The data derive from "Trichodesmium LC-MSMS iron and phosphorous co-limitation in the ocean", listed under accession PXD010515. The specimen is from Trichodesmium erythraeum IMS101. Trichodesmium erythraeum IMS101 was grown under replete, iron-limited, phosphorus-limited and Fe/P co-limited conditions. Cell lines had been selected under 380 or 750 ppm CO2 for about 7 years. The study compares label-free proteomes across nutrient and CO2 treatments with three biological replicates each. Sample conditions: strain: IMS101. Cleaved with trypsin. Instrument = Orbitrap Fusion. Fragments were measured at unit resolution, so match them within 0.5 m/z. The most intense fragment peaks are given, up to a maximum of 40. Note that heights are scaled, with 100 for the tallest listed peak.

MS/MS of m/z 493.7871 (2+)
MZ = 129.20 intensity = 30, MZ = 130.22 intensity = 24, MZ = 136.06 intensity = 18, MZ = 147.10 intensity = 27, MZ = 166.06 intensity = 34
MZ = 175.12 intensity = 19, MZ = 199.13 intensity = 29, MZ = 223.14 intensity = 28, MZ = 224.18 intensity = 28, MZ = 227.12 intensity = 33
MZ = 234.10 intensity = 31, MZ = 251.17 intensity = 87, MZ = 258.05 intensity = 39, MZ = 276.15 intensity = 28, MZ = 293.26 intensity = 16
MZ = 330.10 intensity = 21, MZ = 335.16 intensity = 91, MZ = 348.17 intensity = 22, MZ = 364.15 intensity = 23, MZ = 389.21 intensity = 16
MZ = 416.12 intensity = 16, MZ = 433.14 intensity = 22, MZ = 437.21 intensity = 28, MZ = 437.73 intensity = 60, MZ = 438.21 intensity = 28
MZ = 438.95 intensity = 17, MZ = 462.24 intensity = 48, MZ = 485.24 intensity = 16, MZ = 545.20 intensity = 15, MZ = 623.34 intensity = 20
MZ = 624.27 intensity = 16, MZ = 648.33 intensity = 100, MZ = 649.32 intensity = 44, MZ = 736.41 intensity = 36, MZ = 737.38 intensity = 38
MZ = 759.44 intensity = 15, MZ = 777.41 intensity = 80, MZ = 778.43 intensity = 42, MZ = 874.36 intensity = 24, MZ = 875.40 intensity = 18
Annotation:
  147.10 y1
  223.14 a2
  251.17 b2
  276.15 y2
  364.15 b3
  389.21 y3
  437.73 y7 2+
  623.34 y5
  736.41 y6
Ranked matches:
1. LHISFLEK (high)
Molecular formula: C47H75N11O12
Calculated monoisotopic mass: 985.5597 Da
Error: -0.0 ppm
Backbone bonds with an ion: 6 of 7
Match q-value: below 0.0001
Protein's organism: Trichodesmium erythraeum